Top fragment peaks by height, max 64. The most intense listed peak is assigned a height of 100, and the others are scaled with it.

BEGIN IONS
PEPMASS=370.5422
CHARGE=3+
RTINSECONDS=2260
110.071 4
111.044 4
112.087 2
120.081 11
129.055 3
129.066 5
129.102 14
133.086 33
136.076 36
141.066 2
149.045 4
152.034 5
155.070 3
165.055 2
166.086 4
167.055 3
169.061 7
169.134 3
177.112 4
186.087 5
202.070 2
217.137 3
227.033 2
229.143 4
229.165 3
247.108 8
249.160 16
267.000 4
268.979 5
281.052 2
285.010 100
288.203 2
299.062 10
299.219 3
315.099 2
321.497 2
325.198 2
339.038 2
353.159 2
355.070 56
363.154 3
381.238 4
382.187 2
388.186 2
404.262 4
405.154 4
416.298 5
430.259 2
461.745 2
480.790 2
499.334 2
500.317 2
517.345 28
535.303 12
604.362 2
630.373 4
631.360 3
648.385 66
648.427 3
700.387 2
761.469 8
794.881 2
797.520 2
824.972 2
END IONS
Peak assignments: y2 (288.203) | y3 (416.298) | y4 (517.345) | y5 (648.385) | y6 (761.469) | y6^2 (381.238) | b2 (186.087) | y4-H2O (499.334) | y4-NH3 (500.317) | y5-H2O (630.373) | y5-NH3 (631.360) | b2-NH3 (169.061) | immonium R-NH3 (112.087) | immonium Y (136.076)
Likeliest peptide: GQYIMTKRL (prob. 0.99)
Mods: none | Elemental formula: C49H84N14O13S | Theoretical neutral mass: 1108.6063 Da | Matched intensity: 32% | Bonds covered: 6 of 8 | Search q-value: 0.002 | Protein match: E3 ubiquitin-protein ligase Mdm2 (MDM2, Q00987) | Protein's organism: Homo sapiens | Precursor neutral mass: 1108.605 Da | Residues the ladder does not order: G1-Q2, R8-L9

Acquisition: The sample was prepared from Homo sapiens. Recorded for this sample: material: lung tumor tissue; clinical group: non-small cell lung carcinoma; extract: MHC class I immunoprecipitation (W6/32), eluted peptides. Protease treatment was omitted before the peptides were measured. The instrument in this experiment was orbitrap.